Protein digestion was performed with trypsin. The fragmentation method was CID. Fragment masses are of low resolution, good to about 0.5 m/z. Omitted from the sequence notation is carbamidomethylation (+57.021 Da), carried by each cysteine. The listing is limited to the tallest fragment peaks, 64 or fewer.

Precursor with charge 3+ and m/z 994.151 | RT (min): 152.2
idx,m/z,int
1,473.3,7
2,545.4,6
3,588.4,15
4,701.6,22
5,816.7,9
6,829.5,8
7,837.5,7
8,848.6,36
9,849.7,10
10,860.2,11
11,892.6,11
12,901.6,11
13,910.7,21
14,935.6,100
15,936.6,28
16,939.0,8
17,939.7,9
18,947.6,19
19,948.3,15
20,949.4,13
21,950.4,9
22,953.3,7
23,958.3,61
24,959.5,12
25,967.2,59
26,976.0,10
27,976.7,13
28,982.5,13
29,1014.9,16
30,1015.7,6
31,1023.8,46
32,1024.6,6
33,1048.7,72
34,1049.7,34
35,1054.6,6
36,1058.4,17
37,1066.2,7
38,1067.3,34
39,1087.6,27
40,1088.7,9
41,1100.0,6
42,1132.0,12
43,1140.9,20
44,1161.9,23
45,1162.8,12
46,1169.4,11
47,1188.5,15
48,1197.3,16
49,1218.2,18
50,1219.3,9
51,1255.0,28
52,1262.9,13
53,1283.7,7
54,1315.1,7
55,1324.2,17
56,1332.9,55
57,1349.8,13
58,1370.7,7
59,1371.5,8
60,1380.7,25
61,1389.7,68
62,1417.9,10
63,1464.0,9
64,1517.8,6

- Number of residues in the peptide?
  The peptide has 27 residues.

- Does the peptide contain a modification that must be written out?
  No, nothing to report.

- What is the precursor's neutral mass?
  The expression (m/z − 1.00728) × 3 evaluates to 2979.431 Da.

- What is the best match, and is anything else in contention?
  SSHCPFLEEPDAFNSTLLSFLDGVIGK
Estimated probability: 99%

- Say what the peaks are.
  y5: 473.3
y6: 588.4
y7: 701.6
y8: 848.6
y9: 935.6
y10: 1048.7
y11: 1161.9
y12: 1262.9
y13: 1349.8
y14: 1464.0
y18^2: 947.6
b7: 829.5
b9: 1087.6
b12: 1370.7
b13: 1517.8
b14^2: 816.7
b15^2: 860.2
b16^2: 910.7
b17^2: 967.2
b18^2: 1023.8
b19^2: 1067.3
b20^2: 1140.9
b21^2: 1197.3
b22^2: 1255.0
b24^2: 1332.9
b26^2: 1417.9
b16-H2O^2: 901.6
y8 isotope: 849.7
y9 isotope: 936.6
y10 isotope: 1049.7
b9 isotope: 1088.7
y11 isotope: 1162.8

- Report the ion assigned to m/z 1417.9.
  You are looking at b26^2 at m/z 1417.9, which corresponds to the first 26 residues (SSHCPFLEEPDAFNSTLLSFLDGVIG), charge 2+.

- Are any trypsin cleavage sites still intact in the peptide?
  Missed sites: 0.

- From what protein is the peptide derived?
  AB hydrolase superfamily protein YdjP (ydjP, O34592), residues 244 to 270.

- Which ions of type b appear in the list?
  b7, b9, b12, b13, b14, b15, b16, b17, b18, b19, b20, b21, b22, b24 and b26.